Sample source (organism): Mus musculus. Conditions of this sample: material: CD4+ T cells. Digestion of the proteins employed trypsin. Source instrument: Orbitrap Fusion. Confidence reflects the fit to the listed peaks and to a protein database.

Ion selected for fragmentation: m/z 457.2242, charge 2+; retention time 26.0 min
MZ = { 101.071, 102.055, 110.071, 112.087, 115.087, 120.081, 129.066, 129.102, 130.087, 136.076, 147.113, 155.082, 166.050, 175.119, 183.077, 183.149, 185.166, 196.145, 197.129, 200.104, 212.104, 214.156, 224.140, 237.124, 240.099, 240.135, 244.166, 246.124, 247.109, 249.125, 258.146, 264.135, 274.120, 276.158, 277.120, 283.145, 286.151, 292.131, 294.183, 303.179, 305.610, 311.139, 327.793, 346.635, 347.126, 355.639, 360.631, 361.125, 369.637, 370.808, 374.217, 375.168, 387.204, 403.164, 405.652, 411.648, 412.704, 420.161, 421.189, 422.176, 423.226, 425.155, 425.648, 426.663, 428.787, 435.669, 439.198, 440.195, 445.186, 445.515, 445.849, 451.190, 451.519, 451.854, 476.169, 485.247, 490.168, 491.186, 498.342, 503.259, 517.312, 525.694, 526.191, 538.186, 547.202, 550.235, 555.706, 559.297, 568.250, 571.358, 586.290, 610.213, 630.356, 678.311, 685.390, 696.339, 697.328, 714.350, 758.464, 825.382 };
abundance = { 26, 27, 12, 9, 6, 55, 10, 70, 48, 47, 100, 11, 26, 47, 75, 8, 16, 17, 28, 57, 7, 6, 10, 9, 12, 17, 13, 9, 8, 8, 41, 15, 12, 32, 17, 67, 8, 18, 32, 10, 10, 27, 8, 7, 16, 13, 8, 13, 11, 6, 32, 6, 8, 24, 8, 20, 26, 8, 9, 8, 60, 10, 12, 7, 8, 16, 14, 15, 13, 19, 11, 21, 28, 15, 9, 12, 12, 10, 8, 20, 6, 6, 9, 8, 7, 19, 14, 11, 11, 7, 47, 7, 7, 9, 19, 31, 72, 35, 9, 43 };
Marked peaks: 147.113 y1; 276.158 y2; 423.226 y3; 586.290 y4; 714.350 y5; 200.104 b2; 129.102 y1-H2O; 130.087 y1-NH3; 258.146 y2-H2O; 696.339 y5-H2O; 697.328 y5-NH3; 825.382 y6-NH3; 412.704 y6-H2O^2; 183.077 b2-NH3; 311.139 b3-NH3; 439.198 internal QYF; 101.071 Q immonium; 102.055 E immonium; 120.081 F immonium; 136.076 Y immonium
Peptide call: AQQYFEK, 99%
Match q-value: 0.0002
Source protein: Formin-binding protein 1 (Fnbp1, Q80TY0)
Position in protein: 151-157
Taxon: Mus musculus
Neutral mass: 912.434 Da